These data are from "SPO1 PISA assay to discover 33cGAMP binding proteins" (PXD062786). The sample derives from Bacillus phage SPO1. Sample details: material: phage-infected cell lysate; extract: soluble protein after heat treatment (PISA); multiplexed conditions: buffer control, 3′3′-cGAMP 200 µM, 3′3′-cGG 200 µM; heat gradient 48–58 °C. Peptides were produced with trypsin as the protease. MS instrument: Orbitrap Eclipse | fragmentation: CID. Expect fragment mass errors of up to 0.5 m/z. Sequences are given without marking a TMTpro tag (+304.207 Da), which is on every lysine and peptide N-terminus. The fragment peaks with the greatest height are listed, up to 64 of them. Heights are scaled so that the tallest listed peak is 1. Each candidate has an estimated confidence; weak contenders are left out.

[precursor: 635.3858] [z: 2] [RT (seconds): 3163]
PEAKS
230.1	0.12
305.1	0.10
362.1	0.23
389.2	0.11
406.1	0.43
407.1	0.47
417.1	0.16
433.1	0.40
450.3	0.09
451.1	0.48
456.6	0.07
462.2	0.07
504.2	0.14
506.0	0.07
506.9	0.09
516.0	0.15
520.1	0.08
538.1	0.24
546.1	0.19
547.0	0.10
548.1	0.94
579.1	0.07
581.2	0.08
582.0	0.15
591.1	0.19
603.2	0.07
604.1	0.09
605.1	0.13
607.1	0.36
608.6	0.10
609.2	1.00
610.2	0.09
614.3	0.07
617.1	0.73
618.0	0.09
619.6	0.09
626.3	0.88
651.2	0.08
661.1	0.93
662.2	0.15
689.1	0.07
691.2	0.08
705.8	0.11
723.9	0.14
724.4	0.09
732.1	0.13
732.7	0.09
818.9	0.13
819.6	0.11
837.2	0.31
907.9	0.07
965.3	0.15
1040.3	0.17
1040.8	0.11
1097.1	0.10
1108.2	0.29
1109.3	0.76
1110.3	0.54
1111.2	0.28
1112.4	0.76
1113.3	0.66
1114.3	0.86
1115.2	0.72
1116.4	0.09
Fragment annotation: b1 362.1, b2 433.1, y1 451.1, y2 538.1, b3 546.1, y3 609.2, y3+i 610.2, parent-H2O(2+) 626.3, b4 661.1, b4+i 662.2, b5 732.1, y5 837.2
Likeliest peptide: GALDASK (prob. 0.99)
PTMs: only the fixed ones | Calculated mass: 1268.7585 Da | Precursor mass error: -1.2 ppm | Share of listed intensity explained: 30% | Backbone bonds with an ion: 6 of 6 | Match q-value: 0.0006